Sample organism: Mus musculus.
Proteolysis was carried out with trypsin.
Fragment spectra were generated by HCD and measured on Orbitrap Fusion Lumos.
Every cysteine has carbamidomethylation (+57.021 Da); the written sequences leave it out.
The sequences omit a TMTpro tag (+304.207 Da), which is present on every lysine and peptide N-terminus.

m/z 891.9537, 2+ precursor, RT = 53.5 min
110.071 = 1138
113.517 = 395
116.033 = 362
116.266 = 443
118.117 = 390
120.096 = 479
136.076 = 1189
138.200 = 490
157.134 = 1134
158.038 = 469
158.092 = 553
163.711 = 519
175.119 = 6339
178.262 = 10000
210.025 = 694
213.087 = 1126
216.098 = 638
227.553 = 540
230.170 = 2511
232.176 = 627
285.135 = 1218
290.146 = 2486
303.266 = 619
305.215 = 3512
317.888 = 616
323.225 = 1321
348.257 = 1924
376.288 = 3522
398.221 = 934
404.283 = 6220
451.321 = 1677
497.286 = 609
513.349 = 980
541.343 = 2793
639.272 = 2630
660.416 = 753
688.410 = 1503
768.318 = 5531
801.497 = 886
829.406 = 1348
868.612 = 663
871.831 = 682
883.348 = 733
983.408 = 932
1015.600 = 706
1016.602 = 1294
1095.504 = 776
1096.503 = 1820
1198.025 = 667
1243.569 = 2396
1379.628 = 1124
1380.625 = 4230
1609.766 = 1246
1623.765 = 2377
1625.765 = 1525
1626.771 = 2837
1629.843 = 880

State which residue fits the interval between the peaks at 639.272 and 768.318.
Spacing 129.046 -> glutamate (E), residue mass 129.043.

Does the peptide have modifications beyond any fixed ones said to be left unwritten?
No, there is none to report.

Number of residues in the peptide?
The peptide has 12 residues.

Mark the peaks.
175.119 (y1 +R), 290.146 (y2 +D), 639.272 (y5 +GYE), 768.318 (y6 +E), 883.348 (y7 +D), 1095.504 (y9 +LV), 1379.628 (y11 +HF), 404.283 (b1 +V), 541.343 (b2 +H), 688.410 (b3 +F), 801.497 (b4 +L), 1015.600 (b6 +VD), 158.092 (y1-NH3), 376.288 (a1), 513.349 (a2), 660.416 (a3), 285.135 (HF internal), 398.221 (HFL internal), 497.286 (HFLV internal), 110.071 (imm H), 136.076 (imm Y), 305.215 (intact tag)

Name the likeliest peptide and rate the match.
VHFLVDEGYEDR (0.99)

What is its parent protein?
N-acetyltaurine hydrolase (Pter, Q60866), residues 281 to 292.